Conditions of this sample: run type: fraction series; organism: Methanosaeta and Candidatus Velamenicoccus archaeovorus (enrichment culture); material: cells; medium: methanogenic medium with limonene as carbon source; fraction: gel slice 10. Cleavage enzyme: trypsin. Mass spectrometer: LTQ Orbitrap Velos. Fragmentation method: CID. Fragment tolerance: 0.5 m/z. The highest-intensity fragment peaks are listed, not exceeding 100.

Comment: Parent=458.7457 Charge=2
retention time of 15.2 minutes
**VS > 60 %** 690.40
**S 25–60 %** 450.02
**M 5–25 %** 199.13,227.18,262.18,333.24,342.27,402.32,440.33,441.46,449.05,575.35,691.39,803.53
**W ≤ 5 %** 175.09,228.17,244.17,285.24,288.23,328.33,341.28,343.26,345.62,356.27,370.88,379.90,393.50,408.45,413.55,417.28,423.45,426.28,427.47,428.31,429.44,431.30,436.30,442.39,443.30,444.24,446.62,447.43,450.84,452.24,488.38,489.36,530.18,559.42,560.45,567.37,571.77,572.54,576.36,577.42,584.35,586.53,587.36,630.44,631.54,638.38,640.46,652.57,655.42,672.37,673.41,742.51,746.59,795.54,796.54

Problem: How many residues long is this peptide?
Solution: 8 residues long.

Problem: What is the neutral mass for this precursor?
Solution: From (m/z − 1.00728) × 2 we get 915.477 Da.

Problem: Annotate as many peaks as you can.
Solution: [(175.09, "y1"), (262.18, "y2"), (333.24, "y3"), (575.35, "y5"), (690.40, "y6"), (803.53, "y7"), (402.32, "y7++"), (227.18, "b2"), (342.27, "b3"), (584.35, "b5"), (655.42, "b6"), (673.41, "y6-NH3"), (567.37, "b5-NH3"), (638.38, "b6-NH3"), (199.13, "a2"), (450.02, "prec-H2O++"), (576.36, "y5 13C"), (691.39, "y6 13C")]

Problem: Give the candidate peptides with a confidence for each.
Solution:
1. LLDNQASR 99%

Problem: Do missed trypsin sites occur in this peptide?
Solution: The peptide contains none.

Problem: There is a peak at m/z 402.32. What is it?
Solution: That's y7++ at m/z 402.32, in other words the last 7 residues (LDNQASR), charge 2+.

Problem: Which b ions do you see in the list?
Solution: b2, b3, b5 and b6.

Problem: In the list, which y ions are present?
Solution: y1, y2, y3, y5, y6 and y7.